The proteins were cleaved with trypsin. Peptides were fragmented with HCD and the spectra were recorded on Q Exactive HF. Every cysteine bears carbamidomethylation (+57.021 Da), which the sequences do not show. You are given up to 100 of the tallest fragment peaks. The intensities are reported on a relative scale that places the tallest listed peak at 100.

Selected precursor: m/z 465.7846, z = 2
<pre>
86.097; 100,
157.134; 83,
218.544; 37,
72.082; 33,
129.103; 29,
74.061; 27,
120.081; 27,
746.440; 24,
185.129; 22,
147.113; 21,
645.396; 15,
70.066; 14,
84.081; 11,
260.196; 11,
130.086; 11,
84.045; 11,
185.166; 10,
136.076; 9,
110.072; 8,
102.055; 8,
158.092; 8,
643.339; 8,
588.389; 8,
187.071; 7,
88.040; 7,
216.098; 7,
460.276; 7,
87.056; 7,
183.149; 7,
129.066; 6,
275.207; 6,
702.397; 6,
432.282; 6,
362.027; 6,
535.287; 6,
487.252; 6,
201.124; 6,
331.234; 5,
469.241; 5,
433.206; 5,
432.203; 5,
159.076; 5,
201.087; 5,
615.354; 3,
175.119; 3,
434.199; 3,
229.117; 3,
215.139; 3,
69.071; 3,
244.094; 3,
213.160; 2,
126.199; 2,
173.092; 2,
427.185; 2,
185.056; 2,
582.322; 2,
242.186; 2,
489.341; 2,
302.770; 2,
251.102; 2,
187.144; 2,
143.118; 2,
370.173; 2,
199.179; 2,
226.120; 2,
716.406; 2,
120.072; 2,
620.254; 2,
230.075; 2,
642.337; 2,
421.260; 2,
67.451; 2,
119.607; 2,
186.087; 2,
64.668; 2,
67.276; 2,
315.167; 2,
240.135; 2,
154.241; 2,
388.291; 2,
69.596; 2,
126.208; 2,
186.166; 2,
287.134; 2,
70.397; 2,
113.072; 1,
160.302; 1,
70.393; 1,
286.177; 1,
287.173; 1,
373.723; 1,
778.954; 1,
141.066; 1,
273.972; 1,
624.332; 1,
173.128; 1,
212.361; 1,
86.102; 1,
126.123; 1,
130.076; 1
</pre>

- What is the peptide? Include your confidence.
  * AITGGVTALK - 98%

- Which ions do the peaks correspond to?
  [(72.082, "Imm-V"), (74.061, "Imm-T"), (84.081, "Imm-K-17"), (86.097, "Imm-L/I"), (129.103, "y1-18"), (130.086, "y1-17"), (141.066, "internal TG-18"), (147.113, "y1"), (157.134, "a2"), (159.076, "internal TG"), (173.092, "internal TA"), (173.128, "internal VT-28"), (185.129, "b2"), (187.144, "internal IT-28"), (201.124, "internal VT"), (215.139, "internal IT"), (216.098, "internal TGG"), (242.186, "y2-18"), (260.196, "y2"), (286.177, "b3"), (315.167, "internal TGGV"), (331.234, "y3"), (373.723, "y8^2"), (421.260, "y9-18^2"), (432.282, "y4"), (582.322, "b7-18"), (645.396, "y7"), (746.440, "y8")]

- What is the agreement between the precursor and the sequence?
  Referenced to the computed m/z of 465.7846, the error is +0.1 ppm.